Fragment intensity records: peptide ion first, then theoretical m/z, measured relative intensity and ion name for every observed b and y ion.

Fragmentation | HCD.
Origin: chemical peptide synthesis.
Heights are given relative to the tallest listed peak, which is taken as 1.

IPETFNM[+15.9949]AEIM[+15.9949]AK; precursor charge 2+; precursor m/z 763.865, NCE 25
(147.113, 0.03) (y1)
(211.144, 0.07) (b2)
(218.150, 0.05) (y2)
(340.187, 0.09) (b3)
(365.185, 0.07) (y3)
(441.234, 0.04) (b4)
(478.269, 0.07) (y4)
(543.752, 0.01) (y9(2+))
(588.303, 0.02) (b5)
(594.275, 0.02) (y10(2+))
(607.312, 0.03) (y5)
(658.797, 0.02) (y11(2+))
(678.349, 0.06) (y6)
(702.346, 0.02) (b6)
(707.323, 1.00) (y12(2+))
(825.384, 0.04) (y7)
(849.381, 0.02) (b7)
(920.418, 0.01) (b8)
(939.427, 0.10) (y8)
(1049.461, 0.06) (b9)
(1086.496, 0.07) (y9)
(1162.545, 0.02) (b10)
(1187.543, 0.10) (y10)
(1309.580, 0.02) (b11)
(1316.586, 0.08) (y11)
(1380.617, 0.01) (b12)
(1413.639, 0.02) (y12)

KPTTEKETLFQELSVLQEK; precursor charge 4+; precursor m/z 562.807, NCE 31
(147.113, 0.15) (y1)
(226.155, 0.08) (b2)
(308.687, 0.04) (y5(2+))
(352.203, 0.04) (y6(2+))
(404.214, 0.14) (y3)
(408.745, 0.02) (y7(2+))
(428.250, 0.06) (b4)
(458.243, 0.05) (b8(2+))
(478.249, 0.02) (b12(3+))
(514.785, 0.20) (b9(2+))
(517.298, 0.51) (y4)
(544.954, 0.02) (b14(3+))
(557.293, 0.15) (b5)
(588.319, 0.31) (b10(2+))
(616.366, 0.28) (y5)
(652.348, 0.24) (b11(2+))
(685.388, 0.08) (b6)
(701.372, 0.06) (b18(3+))
(703.398, 1.00) (y6)
(716.870, 0.53) (b12(2+))
(773.412, 0.06) (b13(2+))
(814.430, 0.04) (b7)
(816.483, 0.18) (y7)
(816.928, 0.05) (b14(2+))
(945.525, 0.08) (y8)
(961.509, 0.02) (y16(2+))
(1028.562, 0.04) (b9)

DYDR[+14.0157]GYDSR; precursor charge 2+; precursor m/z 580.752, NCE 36
(175.119, 0.08) (y1)
(262.151, 1.00) (y2)
(279.098, 0.04) (b2)
(377.178, 0.02) (y3)
(384.193, 0.11) (y6(2+))
(394.124, 0.02) (b3)
(441.707, 0.02) (y7(2+))
(523.239, 0.19) (y8(2+))
(540.241, 0.02) (y4)
(564.241, 0.02) (b4)
(597.263, 0.12) (y5)
(621.263, 0.03) (b5)
(784.326, 0.13) (b6)
(899.353, 0.41) (b7)
(986.385, 0.02) (b8)

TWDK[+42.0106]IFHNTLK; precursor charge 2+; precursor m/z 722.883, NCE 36
(147.113, 0.66) (y1)
(260.197, 0.34) (y2)
(288.134, 0.85) (b2)
(361.245, 0.08) (y3)
(403.161, 0.31) (b3)
(475.287, 0.60) (y4)
(573.267, 0.28) (b4)
(612.346, 0.64) (y5)
(672.359, 0.06) (y10(2+))
(686.351, 0.07) (b5)
(759.415, 1.00) (y6)
(872.499, 0.55) (y7)
(970.478, 0.06) (b7)
(1042.604, 0.37) (y8)
(1084.521, 0.07) (b8)
(1157.631, 0.84) (y9)

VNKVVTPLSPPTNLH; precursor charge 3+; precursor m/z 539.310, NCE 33
(156.077, 0.26) (y1)
(214.119, 0.06) (b2)
(269.161, 0.05) (y2)
(291.156, 0.14) (y5(2+))
(321.203, 0.01) (b6(2+))
(339.682, 1.00) (y6(2+))
(342.214, 0.06) (b3)
(369.729, 0.17) (b7(2+))
(383.204, 0.10) (y3)
(441.282, 0.11) (b4)
(469.787, 0.02) (b9(2+))
(484.251, 0.08) (y4)
(488.267, 0.02) (y9(2+))
(540.350, 0.06) (b5)
(581.304, 0.65) (y5)
(641.398, 0.17) (b6)
(678.357, 0.76) (y6)
(738.451, 0.04) (b7)
(765.389, 0.25) (y7)
(851.535, 0.05) (b8)
(878.473, 0.02) (y8)
(938.567, 0.04) (b9)
(975.526, 0.02) (y9)

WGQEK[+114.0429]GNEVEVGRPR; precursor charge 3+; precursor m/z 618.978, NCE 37
(175.119, 0.37) (y1)
(272.172, 0.25) (y2)
(292.685, 0.17) (y5(2+))
(406.741, 0.17) (y7(2+))
(471.262, 0.15) (y8(2+))
(485.294, 0.13) (y4)
(556.794, 0.98) (y10(2+))
(677.863, 0.48) (y11(2+))
(742.384, 0.36) (y12(2+))
(806.414, 0.24) (y13(2+))
(834.924, 1.00) (y14(2+))
(840.908, 0.22) (b14(2+))

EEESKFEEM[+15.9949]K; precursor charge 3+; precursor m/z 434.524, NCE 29
(147.113, 0.33) (y1)
(259.092, 0.07) (b2)
(294.148, 0.43) (y2)
(350.155, 0.08) (y5(2+))
(414.202, 0.42) (y6(2+))
(423.191, 0.26) (y3)
(457.718, 1.00) (y7(2+))
(522.239, 0.44) (y8(2+))
(552.233, 0.41) (y4)
(586.761, 0.08) (y9(2+))
(603.262, 0.15) (b5)
(699.302, 0.80) (y5)
(750.330, 0.03) (b6)
(827.397, 0.08) (y6)
(879.373, 0.02) (b7)

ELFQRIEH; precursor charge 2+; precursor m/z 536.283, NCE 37
(156.077, 1.00) (y1)
(243.134, 0.19) (b2)
(285.119, 0.09) (y2)
(341.685, 0.03) (y5(2+))
(398.203, 0.06) (y3)
(415.219, 0.24) (y6(2+))
(471.761, 0.09) (y7(2+))
(518.261, 0.02) (b4)
(554.305, 0.14) (y4)
(674.362, 0.39) (b5)
(682.363, 0.34) (y5)
(787.446, 0.11) (b6)
(829.432, 0.71) (y6)
(916.489, 0.19) (b7)
(942.516, 0.06) (y7)

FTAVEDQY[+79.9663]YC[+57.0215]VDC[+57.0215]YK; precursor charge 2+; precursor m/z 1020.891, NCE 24
(147.113, 0.08) (y1)
(249.123, 0.14) (b2)
(310.176, 0.11) (y2)
(320.160, 0.57) (b3)
(419.229, 0.47) (b4)
(470.207, 0.40) (y3)
(548.271, 0.30) (b5)
(585.234, 0.92) (y4)
(663.298, 0.23) (b6)
(684.302, 0.26) (y5)
(791.357, 0.10) (b7)
(811.781, 0.21) (y11(2+))
(844.333, 0.62) (y6)
(861.315, 0.48) (y12(2+))
(896.833, 0.70) (y13(2+))
(1007.396, 1.00) (y7)
(1034.387, 0.32) (b8)
(1250.426, 0.73) (y8)
(1378.484, 0.33) (y9)
(1493.511, 1.00) (y10)
(1622.554, 0.63) (y11)

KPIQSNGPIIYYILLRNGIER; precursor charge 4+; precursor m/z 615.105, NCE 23
(363.201, 0.04) (b7(2+))
(411.727, 0.09) (b8(2+))
(429.251, 0.09) (y7(2+))
(467.298, 0.02) (b4)
(468.269, 0.09) (b9(2+))
(470.602, 0.09) (y11(3+))
(485.793, 0.09) (y8(2+))
(508.296, 0.09) (y12(3+))
(524.811, 0.09) (b10(2+))
(542.335, 0.26) (y9(2+))
(578.342, 0.15) (y14(3+))
(588.310, 0.02) (y5)
(597.349, 0.04) (y15(3+))
(606.343, 0.11) (b11(2+))
(623.867, 0.60) (y10(2+))
(668.373, 0.04) (b6)
(687.874, 0.02) (b12(2+))
(705.399, 1.00) (y11(2+))
(725.394, 0.17) (b7)
(761.941, 0.60) (y12(2+))
(818.483, 0.09) (y13(2+))
(867.009, 0.06) (y14(2+))
(895.520, 0.02) (y15(2+))
(935.531, 0.23) (b9)
(1048.615, 0.06) (b10)